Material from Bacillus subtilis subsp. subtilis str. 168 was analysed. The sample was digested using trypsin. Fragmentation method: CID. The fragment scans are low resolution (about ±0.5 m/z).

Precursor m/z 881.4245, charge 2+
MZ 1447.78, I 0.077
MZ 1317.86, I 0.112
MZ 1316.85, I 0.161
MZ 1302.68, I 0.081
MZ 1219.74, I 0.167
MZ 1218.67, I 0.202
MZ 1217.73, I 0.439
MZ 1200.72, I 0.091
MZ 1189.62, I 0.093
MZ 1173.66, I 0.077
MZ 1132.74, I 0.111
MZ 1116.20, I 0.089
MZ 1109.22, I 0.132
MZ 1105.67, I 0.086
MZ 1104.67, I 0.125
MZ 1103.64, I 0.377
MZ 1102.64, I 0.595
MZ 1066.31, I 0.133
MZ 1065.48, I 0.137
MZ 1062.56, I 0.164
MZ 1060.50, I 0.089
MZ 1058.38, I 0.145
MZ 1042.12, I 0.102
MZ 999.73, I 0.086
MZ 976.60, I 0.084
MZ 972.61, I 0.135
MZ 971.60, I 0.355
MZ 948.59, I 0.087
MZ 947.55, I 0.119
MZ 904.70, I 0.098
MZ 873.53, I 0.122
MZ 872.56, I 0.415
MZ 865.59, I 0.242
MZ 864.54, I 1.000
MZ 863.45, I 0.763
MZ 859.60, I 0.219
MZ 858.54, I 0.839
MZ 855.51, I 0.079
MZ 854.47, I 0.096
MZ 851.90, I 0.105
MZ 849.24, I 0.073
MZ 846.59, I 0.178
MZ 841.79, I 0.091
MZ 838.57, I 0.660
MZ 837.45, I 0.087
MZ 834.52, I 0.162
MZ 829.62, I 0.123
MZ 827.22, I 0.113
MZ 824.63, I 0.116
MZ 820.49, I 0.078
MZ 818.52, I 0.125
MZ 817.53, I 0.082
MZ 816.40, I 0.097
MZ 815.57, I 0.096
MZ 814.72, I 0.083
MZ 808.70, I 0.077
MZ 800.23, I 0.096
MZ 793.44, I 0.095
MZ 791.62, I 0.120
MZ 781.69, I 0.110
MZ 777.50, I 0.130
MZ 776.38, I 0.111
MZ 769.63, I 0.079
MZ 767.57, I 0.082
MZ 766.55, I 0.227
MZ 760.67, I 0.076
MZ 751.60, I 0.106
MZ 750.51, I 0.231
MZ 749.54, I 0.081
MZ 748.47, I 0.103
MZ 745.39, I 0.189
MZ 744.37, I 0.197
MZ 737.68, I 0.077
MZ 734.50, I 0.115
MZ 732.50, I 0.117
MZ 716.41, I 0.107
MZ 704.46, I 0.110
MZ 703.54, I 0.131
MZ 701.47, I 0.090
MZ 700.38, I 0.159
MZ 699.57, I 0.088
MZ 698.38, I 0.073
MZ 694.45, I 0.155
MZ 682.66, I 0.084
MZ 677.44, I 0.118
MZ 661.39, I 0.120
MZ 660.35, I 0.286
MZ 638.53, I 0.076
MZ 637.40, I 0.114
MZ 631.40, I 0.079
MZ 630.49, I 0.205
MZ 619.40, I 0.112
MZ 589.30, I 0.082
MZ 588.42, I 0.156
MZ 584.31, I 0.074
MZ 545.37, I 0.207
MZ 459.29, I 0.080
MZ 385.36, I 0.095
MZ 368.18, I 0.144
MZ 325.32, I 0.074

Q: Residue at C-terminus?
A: Arginine (R)

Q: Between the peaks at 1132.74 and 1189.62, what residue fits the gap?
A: The residue matching the gap of 56.88 is glycine (G), residue mass 57.02.

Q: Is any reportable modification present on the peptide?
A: No, none.

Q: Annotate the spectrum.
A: y4 459.29, y6 630.49, y7 744.37, y8 858.54, y9 971.60, y10 1102.64, y11 1217.73, y12 1316.85, y13 1447.78, b5 545.37, b6 660.35, b10 1132.74, b11 1189.62, y3-NH3 385.36, y15-H2O(2+) 808.70, prec-H2O(2+) 872.56, y6 13C 631.40, b6 13C 661.39, y8 13C 859.60, y9 13C 972.61, y10 13C 1103.64, y11 13C 1218.67, y12 13C 1317.86

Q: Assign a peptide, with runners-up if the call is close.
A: KGEMVDMINNGNGQVR, 99%